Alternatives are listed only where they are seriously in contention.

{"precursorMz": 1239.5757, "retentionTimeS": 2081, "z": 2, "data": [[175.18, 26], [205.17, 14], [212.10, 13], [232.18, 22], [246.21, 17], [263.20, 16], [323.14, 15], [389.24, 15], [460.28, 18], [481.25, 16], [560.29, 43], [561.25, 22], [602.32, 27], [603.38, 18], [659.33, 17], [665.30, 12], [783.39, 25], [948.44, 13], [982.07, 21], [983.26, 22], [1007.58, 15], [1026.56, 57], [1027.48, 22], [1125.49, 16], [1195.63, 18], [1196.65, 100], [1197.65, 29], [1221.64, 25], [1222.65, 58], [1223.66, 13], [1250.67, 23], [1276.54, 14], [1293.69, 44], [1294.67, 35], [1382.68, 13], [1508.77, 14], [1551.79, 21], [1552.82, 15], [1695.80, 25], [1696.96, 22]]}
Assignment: VYSTSSSAGSGGGSPAVGSVC(cam)YAR(cit)GR, weak
Fragment ions: y1 (175.18), y2 (232.18), b2 (263.20), y3 (389.24), y4 (460.28), b8 or y6 (783.39), y9 (1026.56), y9 M+1 (1027.48), y10 (1125.49), y11 (1196.65), y11 M+1 (1197.65), y12 (1293.69), y12 M+1 (1294.67), y16 (1551.79), y16 M+1 (1552.82), y18 or b20 (1695.80)

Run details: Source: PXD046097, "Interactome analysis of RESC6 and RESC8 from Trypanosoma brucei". The sample was prepared from Trypanosoma brucei. Sample conditions: strain: procyclic form 29-13; material: mitochondrial extract; extract: streptavidin pulldown of biotinylated proteins; genotype: RESC8-TurboID, RESC14 RNAi. Protease: trypsin. Setup: Orbitrap Fusion Lumos, HCD. Fragments were measured at unit resolution, so match them within 0.5 m/z.